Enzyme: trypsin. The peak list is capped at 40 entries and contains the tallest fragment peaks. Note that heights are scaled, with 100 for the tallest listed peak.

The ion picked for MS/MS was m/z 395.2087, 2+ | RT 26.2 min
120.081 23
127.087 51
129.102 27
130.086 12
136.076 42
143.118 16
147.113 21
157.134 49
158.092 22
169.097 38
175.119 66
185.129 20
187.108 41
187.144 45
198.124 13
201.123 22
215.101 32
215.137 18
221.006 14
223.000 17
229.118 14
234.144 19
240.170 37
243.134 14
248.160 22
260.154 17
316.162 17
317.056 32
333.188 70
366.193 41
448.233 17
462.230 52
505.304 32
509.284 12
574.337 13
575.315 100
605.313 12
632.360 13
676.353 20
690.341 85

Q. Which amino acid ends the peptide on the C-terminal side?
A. It is arginine (R).

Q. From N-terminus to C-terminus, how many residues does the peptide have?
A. Residue count: 7.

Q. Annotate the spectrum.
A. 175.119 y1 +R; 333.188 y3 +TG; 462.230 y4 +E; 575.315 y5 +L; 690.341 y6 +D; 215.101 b2 +VD; 158.092 y1-NH3; 316.162 y3-NH3; 187.108 a2

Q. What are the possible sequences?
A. VDLETGR (prob. 95%)

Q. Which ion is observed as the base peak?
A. m/z 575.315 is y5: the last 5 residues (LETGR), charge 1+.

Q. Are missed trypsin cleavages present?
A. None.

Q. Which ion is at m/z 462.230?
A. At m/z 462.230: y4, corresponding to the last 4 residues (ETGR), charge 1+.

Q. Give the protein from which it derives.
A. 40S ribosomal protein S4 (PTSG_09663, F2ULM6, Salpingoeca rosetta), residues 162 to 168.